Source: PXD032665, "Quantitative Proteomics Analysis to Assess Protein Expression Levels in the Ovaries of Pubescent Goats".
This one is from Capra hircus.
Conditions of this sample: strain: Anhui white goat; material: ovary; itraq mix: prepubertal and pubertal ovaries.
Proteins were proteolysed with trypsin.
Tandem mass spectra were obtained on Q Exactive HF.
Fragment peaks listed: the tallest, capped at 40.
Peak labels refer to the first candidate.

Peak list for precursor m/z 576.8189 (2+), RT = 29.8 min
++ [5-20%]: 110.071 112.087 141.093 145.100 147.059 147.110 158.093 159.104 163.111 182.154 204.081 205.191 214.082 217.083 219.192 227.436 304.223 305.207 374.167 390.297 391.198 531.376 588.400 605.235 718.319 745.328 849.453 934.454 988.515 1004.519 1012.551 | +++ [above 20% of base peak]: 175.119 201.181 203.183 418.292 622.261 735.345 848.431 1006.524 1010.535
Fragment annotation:
m/z 175.12: y1 +R
m/z 391.20: y3 +SE
m/z 622.26: y5 +GC[Propionamide]
m/z 735.35: y6 +I
m/z 418.29: b1 +[iTRAQ8plex]-L
m/z 531.38: b2 +I
m/z 588.40: b3 +G
m/z 158.09: y1-NH3
m/z 374.17: y3-NH3
m/z 605.24: y5-NH3
m/z 718.32: y6-NH3
m/z 390.30: a1
m/z 112.09: immonium R-NH3
Top hit: [iTRAQ8plex]-LIGC[Propionamide]SER
Match probability: 0.90
Modifications: an iTRAQ 8-plex tag on the N-terminus and propionamide on C4; Monoisotopic mass: 1151.6275 Da; Precursor error: -3.7 ppm; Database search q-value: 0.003; Residues the ladder does not order: S5-E6